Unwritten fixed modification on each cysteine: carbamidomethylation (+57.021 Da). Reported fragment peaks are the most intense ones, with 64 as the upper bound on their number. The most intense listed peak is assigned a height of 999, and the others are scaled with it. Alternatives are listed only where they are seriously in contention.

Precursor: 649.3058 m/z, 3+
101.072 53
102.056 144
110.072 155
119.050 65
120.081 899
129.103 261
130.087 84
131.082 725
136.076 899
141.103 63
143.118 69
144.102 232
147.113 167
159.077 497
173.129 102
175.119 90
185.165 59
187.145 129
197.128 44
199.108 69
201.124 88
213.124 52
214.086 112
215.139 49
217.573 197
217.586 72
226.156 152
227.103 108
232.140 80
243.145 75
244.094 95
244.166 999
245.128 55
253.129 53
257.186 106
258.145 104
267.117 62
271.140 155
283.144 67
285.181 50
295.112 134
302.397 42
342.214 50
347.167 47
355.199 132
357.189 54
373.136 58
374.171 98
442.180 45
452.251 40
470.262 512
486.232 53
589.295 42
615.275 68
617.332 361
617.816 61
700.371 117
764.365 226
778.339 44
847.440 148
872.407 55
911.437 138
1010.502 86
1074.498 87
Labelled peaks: 102.056 immonium E | 120.081 immonium F | 129.103 y(1)-H2O | 130.087 y(1)-NH3 | 131.082 a(2) | 136.076 immonium Y | 147.113 y(1) | 159.077 b(2) | 199.108 int. PE-CO | 226.156 y(2)-H2O | 227.103 int. PE | 244.094 int. NE | 244.166 y(2) | 245.128 int. FP | 258.145 b(3) | 267.117 int. FM(ox)-CO | 295.112 int. FM(ox) | 342.214 int. VK(gg) | 355.199 y(3)-H2O | 357.189 int. K(gg)N | 373.136 int. NEE | 374.171 y(6)-NH3++ | 442.180 int. FM(ox)F | 452.251 y(4)-H2O | 470.262 y(4) | 486.232 int. K(gg)NE | 615.275 int. K(gg)NEE | 617.332 y(5) | 700.371 y(6)-CH4SO | 764.365 y(6) | 847.440 y(7)-CH4SO | 872.407 b(7) | 911.437 y(7) | 1010.502 y(8)-CH4SO | 1074.498 y(8)
Proposed sequence: SAVK(gg)NEEYFM(ox)FPEPK - almost certain, 99%
PTMs: a diglycine remnant of ubiquitin on K4 and oxidation on M10 | Elemental formula: C88H128N20O28S | Calculated monoisotopic mass: 1944.8928 Da | Precursor mass error: +1.4 ppm | Cleavages seen: 9 of 14 | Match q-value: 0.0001 | Species: Homo sapiens

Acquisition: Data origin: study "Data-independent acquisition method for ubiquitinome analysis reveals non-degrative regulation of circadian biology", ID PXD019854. The sample was prepared from Homo sapiens. Sample details: strain: U2OS; material: cells; treatment: MG132 (proteasome inhibitor); dose: 10 µM; time: 4 h; medium: DMEM with 10% fetal bovine serum; extract: diGly (K-ε-GG) antibody enrichment; fraction: pool P2. Digestion was done with trypsin. Fragmentation: HCD; instrument: Q Exactive.